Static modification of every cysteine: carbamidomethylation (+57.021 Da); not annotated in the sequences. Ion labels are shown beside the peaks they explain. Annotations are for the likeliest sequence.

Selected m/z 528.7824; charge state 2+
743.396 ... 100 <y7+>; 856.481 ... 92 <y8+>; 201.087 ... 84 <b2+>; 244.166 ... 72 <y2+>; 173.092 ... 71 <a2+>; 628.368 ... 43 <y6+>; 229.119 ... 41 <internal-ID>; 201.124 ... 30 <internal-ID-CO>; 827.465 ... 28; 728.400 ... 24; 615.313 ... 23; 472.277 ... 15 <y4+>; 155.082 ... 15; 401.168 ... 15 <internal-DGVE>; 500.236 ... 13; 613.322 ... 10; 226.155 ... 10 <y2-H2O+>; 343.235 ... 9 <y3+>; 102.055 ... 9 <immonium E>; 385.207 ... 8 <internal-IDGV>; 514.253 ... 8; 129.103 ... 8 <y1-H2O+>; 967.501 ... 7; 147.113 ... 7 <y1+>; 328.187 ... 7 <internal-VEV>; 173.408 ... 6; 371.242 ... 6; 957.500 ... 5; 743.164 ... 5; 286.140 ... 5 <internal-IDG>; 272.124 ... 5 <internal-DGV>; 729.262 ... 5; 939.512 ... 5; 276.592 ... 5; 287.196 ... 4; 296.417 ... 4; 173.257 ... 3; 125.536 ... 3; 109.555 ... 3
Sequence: AEIDGVEVPK (prob. 99%)
Modifications: none; Calculated monoisotopic mass: 1055.5499 Da; Precursor mass error: +0.3 ppm; Share of listed intensity explained: 78%; Backbone bonds with an ion: 7 of 9; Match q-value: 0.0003; From protein: Malate dehydrogenase (mdh, A0A0D8FV66); Location: 198-207; Taxon: Ferrimicrobium acidiphilum; Neutral mass: 1055.550 Da; Specificity: one end was not made by the enzyme; Order not shown by the fragments: A1-E2, G5-V6

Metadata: Source organism: Ferrimicrobium acidiphilum DSM 19497. Cells lysed in 1% SDS with sonication, reduced with TCEP, alkylated with iodoacetamide, chloroform-methanol precipitated, trypsin digested, SepPak cleaned, basic reverse phase fractionated into 12 fractions; nano C18 LC on Orbitrap Fusion, DDA HCD. Experimental condition: strain: DSM 19497; material: cells. Enzyme used for proteolysis: trypsin. Instrument used: Orbitrap Fusion. Fragmentation used: HCD.